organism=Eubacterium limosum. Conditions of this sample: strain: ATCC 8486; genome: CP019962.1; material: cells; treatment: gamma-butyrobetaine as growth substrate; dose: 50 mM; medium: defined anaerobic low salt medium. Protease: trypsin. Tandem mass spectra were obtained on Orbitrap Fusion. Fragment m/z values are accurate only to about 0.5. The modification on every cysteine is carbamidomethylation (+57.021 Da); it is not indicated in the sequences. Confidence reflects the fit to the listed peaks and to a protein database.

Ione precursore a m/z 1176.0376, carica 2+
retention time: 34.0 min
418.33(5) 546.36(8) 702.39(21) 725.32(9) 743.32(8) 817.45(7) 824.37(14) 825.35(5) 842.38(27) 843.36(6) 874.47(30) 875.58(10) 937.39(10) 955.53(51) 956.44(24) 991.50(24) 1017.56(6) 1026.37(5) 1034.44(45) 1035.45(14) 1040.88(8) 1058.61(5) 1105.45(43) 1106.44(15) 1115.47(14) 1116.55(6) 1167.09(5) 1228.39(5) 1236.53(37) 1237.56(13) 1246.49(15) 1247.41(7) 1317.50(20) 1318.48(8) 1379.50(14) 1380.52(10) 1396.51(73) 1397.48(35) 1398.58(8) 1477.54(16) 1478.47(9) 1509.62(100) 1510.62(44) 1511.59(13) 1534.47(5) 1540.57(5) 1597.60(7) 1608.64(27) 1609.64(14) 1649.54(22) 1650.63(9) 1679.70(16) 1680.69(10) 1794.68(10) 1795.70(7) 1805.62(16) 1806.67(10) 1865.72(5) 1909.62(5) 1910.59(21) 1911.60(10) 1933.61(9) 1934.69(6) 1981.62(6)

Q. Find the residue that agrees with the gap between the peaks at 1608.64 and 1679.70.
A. With a residue mass of 71.04, alanine (A) matches the gap of 71.06.

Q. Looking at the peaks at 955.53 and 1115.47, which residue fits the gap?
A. The gap is 159.94, which matches cysteine (C) with carbamidomethylation, residue mass 160.03.

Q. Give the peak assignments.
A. y4 = 418.33, y5 +Q = 546.36, y7 +GV = 702.39, y8 +D = 817.45, y9 +G = 874.47, y10 +C = 1034.44, y11 +A = 1105.45, y12 +M = 1236.53, y13 +C = 1396.51, y14 +L = 1509.62, y15 +V = 1608.64, y16 +A = 1679.70, y17 +D = 1794.68, y18 +A = 1865.72, y20(2+) +GE = 1026.37, b8 = 743.32, b9 +V = 842.38, b10 +L = 955.53, b11 +C = 1115.47, b12 +M = 1246.49, b13 +A = 1317.50, b14 +C = 1477.54, b15 +G = 1534.47, b16 +D = 1649.54, b18 +GV = 1805.62, b19 +Q = 1933.61, y13-NH3 = 1379.50, b8-H2O = 725.32, b9-H2O = 824.37, b10-H2O = 937.39, b12-H2O = 1228.39, precursor-H2O(2+) = 1167.09, b9 isotope = 843.36, y9 isotope = 875.58, b10 isotope = 956.44, y10 isotope = 1035.45, y11 isotope = 1106.44, b11 isotope = 1116.55, y12 isotope = 1237.56, b12 isotope = 1247.41, b13 isotope = 1318.48, y13-NH3 isotope = 1380.52, y13 isotope = 1397.48, b14 isotope = 1478.47, y14 isotope = 1510.62, y15 isotope = 1609.64, b16 isotope = 1650.63, y16 isotope = 1680.69, y17 isotope = 1795.70, b18 isotope = 1806.67, b19 isotope = 1934.69

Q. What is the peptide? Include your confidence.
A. GELGEADAVLCMACGDGVQTVAK
ID confidence: 99%

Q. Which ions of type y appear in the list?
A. y4, y5, y7, y8, y9, y10, y11, y12, y13, y14, y15, y16, y17, y18 and y20.

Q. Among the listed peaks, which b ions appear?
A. b8, b9, b10, b11, b12, b13, b14, b15, b16, b18 and b19.